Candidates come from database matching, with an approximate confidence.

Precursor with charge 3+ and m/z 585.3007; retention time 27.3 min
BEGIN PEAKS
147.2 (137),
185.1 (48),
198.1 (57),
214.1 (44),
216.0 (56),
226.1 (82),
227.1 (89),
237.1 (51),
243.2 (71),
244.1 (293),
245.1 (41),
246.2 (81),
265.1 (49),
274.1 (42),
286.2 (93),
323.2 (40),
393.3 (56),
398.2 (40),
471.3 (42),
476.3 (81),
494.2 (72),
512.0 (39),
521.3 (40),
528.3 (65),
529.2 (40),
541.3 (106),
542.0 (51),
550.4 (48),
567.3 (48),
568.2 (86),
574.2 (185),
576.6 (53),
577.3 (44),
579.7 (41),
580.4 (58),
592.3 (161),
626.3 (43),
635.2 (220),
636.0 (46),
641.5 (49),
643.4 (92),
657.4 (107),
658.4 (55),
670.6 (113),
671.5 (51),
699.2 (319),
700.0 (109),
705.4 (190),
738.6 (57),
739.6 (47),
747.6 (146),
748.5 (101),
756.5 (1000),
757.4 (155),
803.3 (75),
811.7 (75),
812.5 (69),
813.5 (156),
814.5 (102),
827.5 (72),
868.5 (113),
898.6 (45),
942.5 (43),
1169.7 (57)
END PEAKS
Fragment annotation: 147.2 (y1) | 216.0 (a2) | 226.1 (b2-H2O) | 227.1 (b2-NH3) | 244.1 (b2) | 246.2 (y2) | 393.3 (y3) | 476.3 (y4-H2O) | 494.2 (y4) | 528.3 (y9++) | 567.3 (b6-H2O) | 568.2 (b6-NH3) | 635.2 (y11++) | 657.4 (y5) | 658.4 (y5 iso1) | 670.6 (y12++) | 699.2 (y13++) | 756.5 (y6) | 757.4 (y6 iso1) | 813.5 (y7) | 814.5 (y7 iso1) | 1169.7 (y10)
ID: DQNGAVNNKGVYTFVK
Reliability: 99%
Also possible: nothing close
Calculated monoisotopic mass: 1752.8795 Da
Share of listed intensity explained: 54%
Protein's organism: Ruminiclostridium cellulolyticum
Observed mass: 1752.880 Da

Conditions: A four-species synthetic wetland community (cellulolytic fermenter, sulfate reducer, hydrogenotrophic and acetoclastic methanogens) was grown on cellulose for 7 days, with or without daily sulfate addition, to study cross-feeding and the response to sulfate intrusion. Recorded for this sample: organism: Ruminiclostridium cellulolyticum + Desulfovibrio vulgaris + Methanospirillum hungatei + Methanosaeta concilii; strain: H10 + Hildenborough + JF-1 + GP6; material: cells (quad-culture cell pellet); medium: modified VM medium with 10 g/L cellulose. Protease used: trypsin. Recorded with HCD fragmentation (instrument: LTQ Orbitrap Elite). Fragment masses are of low resolution, good to about 0.5 m/z.